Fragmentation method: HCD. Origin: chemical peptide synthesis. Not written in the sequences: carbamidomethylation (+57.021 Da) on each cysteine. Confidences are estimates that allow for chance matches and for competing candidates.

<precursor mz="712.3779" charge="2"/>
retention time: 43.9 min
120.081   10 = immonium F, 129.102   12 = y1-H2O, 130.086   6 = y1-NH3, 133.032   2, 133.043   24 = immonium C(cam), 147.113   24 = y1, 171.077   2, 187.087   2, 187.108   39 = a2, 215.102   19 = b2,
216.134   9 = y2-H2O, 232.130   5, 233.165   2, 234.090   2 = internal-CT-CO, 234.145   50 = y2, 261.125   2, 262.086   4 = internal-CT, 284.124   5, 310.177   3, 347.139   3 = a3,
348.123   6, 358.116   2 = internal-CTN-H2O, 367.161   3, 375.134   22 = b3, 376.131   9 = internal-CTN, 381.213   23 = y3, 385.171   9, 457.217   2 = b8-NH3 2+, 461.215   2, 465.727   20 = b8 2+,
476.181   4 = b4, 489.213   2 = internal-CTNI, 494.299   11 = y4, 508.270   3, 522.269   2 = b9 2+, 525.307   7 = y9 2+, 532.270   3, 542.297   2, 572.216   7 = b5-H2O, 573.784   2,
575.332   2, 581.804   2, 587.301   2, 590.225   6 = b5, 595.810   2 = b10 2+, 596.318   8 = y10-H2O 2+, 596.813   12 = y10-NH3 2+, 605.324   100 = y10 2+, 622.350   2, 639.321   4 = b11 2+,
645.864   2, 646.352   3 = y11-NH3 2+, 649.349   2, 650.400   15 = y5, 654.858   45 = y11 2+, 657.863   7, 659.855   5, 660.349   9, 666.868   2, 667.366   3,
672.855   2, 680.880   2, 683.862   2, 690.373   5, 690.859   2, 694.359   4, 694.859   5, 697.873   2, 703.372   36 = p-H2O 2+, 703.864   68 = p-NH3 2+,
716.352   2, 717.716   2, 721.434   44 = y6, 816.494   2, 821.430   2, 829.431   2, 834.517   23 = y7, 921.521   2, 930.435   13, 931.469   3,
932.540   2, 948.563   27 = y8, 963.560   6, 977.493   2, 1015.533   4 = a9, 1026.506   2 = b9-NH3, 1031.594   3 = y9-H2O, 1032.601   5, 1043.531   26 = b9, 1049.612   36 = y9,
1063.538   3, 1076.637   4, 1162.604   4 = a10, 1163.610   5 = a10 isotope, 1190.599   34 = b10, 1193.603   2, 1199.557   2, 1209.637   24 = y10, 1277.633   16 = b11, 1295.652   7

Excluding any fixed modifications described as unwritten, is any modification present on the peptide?
Negative.

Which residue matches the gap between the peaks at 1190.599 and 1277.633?
A residue mass of 87.032, that of serine (S), matches the observed gap of 87.034.

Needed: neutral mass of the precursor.
A neutral mass of 1422.741 Da follows from (m/z − 1.00728) × 2.

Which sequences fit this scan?
DVCTNIARIFSK
Confidence: probable, 90%

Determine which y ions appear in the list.
y1, y2, y3, y4, y5, y6, y7, y8, y9, y10 and y11.